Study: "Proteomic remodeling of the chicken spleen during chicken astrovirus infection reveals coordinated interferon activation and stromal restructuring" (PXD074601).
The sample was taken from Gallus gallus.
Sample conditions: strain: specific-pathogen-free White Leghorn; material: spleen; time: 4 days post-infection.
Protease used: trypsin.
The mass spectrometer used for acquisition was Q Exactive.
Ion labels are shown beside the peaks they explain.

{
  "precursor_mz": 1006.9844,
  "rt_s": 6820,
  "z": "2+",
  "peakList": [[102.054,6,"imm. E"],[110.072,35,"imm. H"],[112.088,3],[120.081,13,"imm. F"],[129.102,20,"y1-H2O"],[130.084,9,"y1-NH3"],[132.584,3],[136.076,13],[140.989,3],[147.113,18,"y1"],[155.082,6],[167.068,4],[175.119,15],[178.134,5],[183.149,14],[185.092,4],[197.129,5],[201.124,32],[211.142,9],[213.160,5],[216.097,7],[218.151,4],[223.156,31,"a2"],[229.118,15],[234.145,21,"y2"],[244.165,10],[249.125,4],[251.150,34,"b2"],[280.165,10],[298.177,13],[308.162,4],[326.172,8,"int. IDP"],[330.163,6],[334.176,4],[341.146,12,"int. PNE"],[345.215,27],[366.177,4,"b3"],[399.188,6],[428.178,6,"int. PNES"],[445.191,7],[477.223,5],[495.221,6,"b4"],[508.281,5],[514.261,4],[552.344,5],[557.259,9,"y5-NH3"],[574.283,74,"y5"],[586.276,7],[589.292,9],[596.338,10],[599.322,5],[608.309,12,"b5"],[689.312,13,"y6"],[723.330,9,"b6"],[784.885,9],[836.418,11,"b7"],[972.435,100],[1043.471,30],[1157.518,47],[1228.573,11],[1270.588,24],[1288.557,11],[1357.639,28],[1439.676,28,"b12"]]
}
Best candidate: HLN[Deamidated]EIDLFNNIDPNESK, probability 99%
Mods: deamidation on N3; Mass error: +2.8 ppm; Share of listed intensity explained: 41%; Cleavages seen: 10 of 16; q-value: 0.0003; Protein match: Prostaglandin E synthase 3 (PTGES3, Q90955); Position in protein: 35-51; Taxon: Gallus gallus; Observed mass: 2011.954 Da; Stretches of unproven order: H1-L2, F8-I11, P13-E15